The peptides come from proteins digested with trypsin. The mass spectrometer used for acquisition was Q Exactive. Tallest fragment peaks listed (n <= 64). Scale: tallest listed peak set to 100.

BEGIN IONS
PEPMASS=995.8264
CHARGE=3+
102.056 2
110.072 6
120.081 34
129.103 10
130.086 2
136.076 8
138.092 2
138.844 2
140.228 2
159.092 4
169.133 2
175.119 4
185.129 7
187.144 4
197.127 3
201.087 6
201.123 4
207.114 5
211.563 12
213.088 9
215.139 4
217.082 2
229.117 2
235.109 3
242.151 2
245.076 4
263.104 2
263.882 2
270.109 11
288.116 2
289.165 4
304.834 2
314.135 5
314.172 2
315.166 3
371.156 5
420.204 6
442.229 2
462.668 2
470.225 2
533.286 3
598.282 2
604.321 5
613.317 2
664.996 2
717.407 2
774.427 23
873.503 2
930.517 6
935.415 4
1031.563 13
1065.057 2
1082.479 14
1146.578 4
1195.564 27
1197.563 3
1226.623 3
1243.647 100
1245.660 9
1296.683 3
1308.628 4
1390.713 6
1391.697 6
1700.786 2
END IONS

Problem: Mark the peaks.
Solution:
175.119 y1
289.165 y2
420.204 y3
533.286 y4
604.321 y5
717.407 y6
774.427 y7
873.503 y8
930.517 y9
1031.563 y10
1146.578 y11
1243.647 y12
1390.713 y13
235.109 b2
935.415 b8
1082.479 b9
1195.564 b10
598.282 b10++
1308.628 b11
1226.623 y12-NH3
613.317 y12-H2O++
207.114 a2
185.129 internal IA
201.087 internal AE
213.088 internal PD
217.082 internal ES
242.151 internal GLA
245.076 internal DE
263.104 internal FD
314.135 internal PDT
314.172 internal IAE
315.166 internal TGVG
371.156 internal PDTG
470.225 internal PDTGV
102.056 Imm-E
120.081 Imm-F

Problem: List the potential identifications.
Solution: SFDENKVDFIIAESFPDTGVGLAIMNR
Confidence: near certain, 99%

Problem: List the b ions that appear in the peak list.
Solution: b2, b8, b9, b10 and b11.

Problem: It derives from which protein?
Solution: Threonylcarbamoyl-AMP synthase (ywlC, P39153), residues 309 to 335.

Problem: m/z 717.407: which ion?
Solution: Peak at m/z 717.407, assigned y6: the last 6 residues (LAIMNR), charge 1+.